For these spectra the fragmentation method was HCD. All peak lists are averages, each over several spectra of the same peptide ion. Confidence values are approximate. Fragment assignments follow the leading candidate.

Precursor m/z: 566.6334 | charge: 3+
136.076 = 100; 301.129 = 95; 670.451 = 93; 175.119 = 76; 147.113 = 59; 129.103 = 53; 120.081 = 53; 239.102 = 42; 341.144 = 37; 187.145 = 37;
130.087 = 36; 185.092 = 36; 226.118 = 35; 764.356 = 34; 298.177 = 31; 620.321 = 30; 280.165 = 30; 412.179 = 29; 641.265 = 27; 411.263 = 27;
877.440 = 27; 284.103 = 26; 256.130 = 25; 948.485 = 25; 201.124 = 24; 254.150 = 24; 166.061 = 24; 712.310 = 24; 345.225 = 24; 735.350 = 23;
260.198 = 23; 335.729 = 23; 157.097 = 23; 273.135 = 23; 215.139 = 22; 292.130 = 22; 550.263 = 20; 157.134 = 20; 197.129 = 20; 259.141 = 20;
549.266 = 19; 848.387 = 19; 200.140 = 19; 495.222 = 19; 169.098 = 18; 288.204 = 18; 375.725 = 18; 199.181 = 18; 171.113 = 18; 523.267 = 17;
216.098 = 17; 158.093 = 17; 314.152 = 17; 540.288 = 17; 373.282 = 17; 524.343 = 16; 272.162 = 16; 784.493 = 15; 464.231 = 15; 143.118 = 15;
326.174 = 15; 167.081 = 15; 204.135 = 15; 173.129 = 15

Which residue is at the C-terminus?
Lysine [K].

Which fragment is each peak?
* 147.113 = y1
* 260.198 = y2
* 373.282 = y3
* 187.145 = y3(2+)
* 670.451 = y6
* 335.729 = y6(2+)
* 784.493 = y7
* 301.129 = b2
* 641.265 = b5
* 712.310 = b6
* 129.103 = y1-18
* 130.087 = y1-17
* 273.135 = a2
* 280.165 = internal PSL-18
* 298.177 = internal PSL
* 341.144 = internal PQD
* 411.263 = internal PSLL
* 412.179 = internal PQDA
* 524.343 = internal PSLLL
* 136.076 = imm Y

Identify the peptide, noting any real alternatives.
YHPQDATTNPSLLLK
How sure: high, 99%